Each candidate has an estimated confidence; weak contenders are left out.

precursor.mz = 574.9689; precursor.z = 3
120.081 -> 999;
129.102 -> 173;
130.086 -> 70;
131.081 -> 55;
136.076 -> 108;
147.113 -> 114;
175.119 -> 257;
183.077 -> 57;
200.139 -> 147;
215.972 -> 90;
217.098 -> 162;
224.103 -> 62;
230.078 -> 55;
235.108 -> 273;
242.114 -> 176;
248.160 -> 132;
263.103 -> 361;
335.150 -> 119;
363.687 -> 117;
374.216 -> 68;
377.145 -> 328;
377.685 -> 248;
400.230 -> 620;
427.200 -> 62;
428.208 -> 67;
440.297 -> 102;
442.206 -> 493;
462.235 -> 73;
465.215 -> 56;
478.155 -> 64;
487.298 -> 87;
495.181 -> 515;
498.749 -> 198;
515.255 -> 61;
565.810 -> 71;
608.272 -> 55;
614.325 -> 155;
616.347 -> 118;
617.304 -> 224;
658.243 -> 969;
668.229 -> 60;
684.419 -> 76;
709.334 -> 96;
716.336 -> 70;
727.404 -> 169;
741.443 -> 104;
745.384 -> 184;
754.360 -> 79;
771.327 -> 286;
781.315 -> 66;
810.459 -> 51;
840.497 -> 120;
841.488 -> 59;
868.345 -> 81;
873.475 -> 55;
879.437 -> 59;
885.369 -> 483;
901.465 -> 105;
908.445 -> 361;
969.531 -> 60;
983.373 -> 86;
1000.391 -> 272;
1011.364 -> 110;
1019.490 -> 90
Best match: SRFPEHELIVDPQR (high)
Modified residues: none; Formula: C76H119N23O23; Monoisotopic mass: 1721.8849 Da; Matched intensity: 32%; Source protein: Hypoxia up-regulated protein 1 (Hyou1, Q9JKR6); Residues: 118-131; Taxon: Mus musculus; Order taken from the database: S1-E5, P12-Q13
Peak labels:
y1	175.119
y3	400.230
y4	515.255
y5	614.325
y6	727.404
y7	840.497
y8	969.531
b5	617.304
b6	754.360
b6²⁺	377.685
b7²⁺	442.206
b8²⁺	498.749
F immonium	120.081
Apparently also in the isolation window: FDNLYC[+57.0215]C[+57.0215]R, 2+, precursor 574.24. Ions: b2 263.103, y2 335.150, b3 377.145, y3 495.181, y4 658.243, y5 771.327, y6 885.369, y7 1000.391

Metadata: Species: Mus musculus. The study asks whether glycolipid- and galectin-driven (GL-Lect) endocytosis operates in mouse intestinal enterocytes. Galectins in jejunum enterocyte lysates were enriched with lactose beads and identified by MS. His-tagged galectin-3 bound to jejunum (versus PBS alone) was pulled down with Ni-NTA to identify its binding partners. Jejunum enterocyte lysates (Triton X-100/NP40); lactose-agarose pull-down with on-bead trypsin/LysC digestion, or Gal3-His Ni-NTA pull-down, SDS-PAGE band, in-gel digestion, StageTip desalting; nanoLC-MS/MS on Q Exactive HF-X or Orbitrap Fusion. Experimental condition: strain: C57BL/6; material: jejunum enterocytes. Digestion was done with trypsin. Fragmentation used: HCD.